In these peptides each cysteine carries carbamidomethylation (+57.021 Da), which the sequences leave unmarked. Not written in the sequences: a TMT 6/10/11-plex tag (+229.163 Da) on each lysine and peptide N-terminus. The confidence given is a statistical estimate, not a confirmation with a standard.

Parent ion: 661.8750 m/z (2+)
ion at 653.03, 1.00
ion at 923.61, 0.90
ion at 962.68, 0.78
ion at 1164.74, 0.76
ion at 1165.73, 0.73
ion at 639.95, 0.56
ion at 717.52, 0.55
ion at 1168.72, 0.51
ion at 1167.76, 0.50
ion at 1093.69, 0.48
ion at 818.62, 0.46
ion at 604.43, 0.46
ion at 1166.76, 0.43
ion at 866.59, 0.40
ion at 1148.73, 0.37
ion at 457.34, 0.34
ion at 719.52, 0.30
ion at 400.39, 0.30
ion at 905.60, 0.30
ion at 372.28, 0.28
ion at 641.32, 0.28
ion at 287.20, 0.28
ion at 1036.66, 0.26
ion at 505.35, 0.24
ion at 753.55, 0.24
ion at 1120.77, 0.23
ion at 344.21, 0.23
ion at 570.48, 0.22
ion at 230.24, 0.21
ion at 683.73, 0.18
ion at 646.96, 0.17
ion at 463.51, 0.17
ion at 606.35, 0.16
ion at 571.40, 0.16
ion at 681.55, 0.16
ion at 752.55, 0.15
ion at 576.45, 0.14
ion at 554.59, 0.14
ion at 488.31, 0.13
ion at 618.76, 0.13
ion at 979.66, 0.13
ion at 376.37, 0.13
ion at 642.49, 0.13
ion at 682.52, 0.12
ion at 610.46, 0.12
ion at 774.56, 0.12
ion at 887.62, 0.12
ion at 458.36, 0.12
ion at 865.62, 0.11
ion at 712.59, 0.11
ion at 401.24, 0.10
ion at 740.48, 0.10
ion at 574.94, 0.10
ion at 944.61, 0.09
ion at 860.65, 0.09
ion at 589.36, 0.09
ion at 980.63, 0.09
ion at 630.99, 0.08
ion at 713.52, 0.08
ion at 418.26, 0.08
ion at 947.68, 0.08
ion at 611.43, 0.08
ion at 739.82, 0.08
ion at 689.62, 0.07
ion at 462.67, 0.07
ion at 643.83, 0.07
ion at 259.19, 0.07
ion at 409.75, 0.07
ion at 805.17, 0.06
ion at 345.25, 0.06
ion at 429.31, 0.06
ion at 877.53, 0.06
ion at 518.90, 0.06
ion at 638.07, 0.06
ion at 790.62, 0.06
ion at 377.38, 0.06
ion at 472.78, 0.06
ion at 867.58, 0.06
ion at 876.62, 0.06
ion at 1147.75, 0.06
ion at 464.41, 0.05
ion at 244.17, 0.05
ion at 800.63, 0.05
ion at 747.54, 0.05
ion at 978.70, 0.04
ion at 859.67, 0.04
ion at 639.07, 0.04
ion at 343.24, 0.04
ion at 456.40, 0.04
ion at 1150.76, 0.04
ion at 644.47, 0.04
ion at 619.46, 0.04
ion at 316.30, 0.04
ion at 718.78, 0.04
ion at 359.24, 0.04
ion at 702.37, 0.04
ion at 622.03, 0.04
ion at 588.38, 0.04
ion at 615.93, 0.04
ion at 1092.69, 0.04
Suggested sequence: GIGFLTSGWR
Confidence in the match: 0.99
Modifications: only the fixed ones
Monoisotopic mass: 1321.7346 Da
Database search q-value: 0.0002
Protein: Large ribosomal subunit protein mL41 (MRPL41, Q8IXM3)
Position in protein: 40-49
Measured neutral mass: 1321.735 Da
Identified fragments: b1 (287.20), y2-18 (343.24), a2 (372.28), b2 (400.39), y3 (418.26), a3 (429.31), b3 (457.34), b3+i (458.36), y4-17 (488.31), y4 (505.35), y9^2 (518.90), a4 (576.45), y5-18 (588.38), y5-17 (589.36), b4 (604.43), y5 (606.35), p-18^2 (653.03), y6-17 (702.37), b5 (717.52), y6 (719.52), a6 (790.62), b6-18 (800.63), b6 (818.62), y7 (866.59), y7+i (867.58), b7-18 (887.62), b7 (905.60), y8 (923.61), b8-18 (944.61), b8 (962.68), y9 (1036.66), a9 (1120.77), b9 (1148.73)

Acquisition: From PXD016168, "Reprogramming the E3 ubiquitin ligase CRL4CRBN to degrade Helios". In terms of species, the sample is from Homo sapiens. Recorded for this sample: run type: fraction series; strain: Jurkat; material: cells; health: T-cell acute lymphoblastic leukemia cell line; time: 4 hours; tmt channels: vehicle (DMSO) x3, ALV1 1 µM, ALV2 1 µM; fraction: 18. Enzymatic digestion was performed using trypsin. Precursors were fragmented using CID; instrument: Orbitrap Fusion Lumos. Fragment m/z values are accurate only to about 0.5.